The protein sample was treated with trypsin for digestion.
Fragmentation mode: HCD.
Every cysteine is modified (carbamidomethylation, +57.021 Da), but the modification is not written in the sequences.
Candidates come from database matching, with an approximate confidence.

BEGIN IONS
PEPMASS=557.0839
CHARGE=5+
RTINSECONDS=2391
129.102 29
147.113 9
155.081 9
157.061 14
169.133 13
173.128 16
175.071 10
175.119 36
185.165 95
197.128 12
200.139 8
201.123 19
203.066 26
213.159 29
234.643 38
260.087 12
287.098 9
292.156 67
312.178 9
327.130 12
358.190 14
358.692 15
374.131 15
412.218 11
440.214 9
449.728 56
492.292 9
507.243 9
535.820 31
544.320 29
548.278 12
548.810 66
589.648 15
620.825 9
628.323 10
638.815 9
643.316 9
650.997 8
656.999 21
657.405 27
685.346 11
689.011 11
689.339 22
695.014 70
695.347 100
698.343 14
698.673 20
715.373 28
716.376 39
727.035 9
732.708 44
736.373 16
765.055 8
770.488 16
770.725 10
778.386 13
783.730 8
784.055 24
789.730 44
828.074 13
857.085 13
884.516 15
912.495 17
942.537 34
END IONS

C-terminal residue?
Arginine, symbol R.

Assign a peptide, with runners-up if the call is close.
LVSDGNINSDRIQEKVDSIDDRHR
Posterior probability: 0.99
Other possibilities: -

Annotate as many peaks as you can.
ion	m/z
y1	175.119
y2	312.178
y3^2+	234.643
y4^2+	292.156
y7^2+	449.728
y8^2+	507.243
y10^2+	620.825
y11^2+	685.346
y14^3+	589.648
y16^3+	656.999
y17^3+	695.014
y18^3+	732.708
y19^3+	770.725
y20^3+	789.730
y21^3+	828.074
y22^3+	857.085
b2	213.159
a2	185.165
int(SI-CO)	173.128
int(SD-CO)	175.071
int(SI)	201.123
int(SD)	203.066
int(SDG)	260.087
int(DGN)	287.098
int(SDGN)	374.131
y17^3+ iso1	695.347

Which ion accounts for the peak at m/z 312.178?
The ion y2 accounts for m/z 312.178: the last 2 residues (HR), charge 1+.

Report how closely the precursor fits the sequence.
m/z calculated: 557.0833. Resulting error: +1.1 ppm.

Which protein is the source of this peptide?
Spectrin beta chain, non-erythrocytic 1 (SPTBN1, Q01082), residues 1235 to 1258.

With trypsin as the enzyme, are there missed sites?
Missed cleavage count: 3; located after R11, K15 and R22.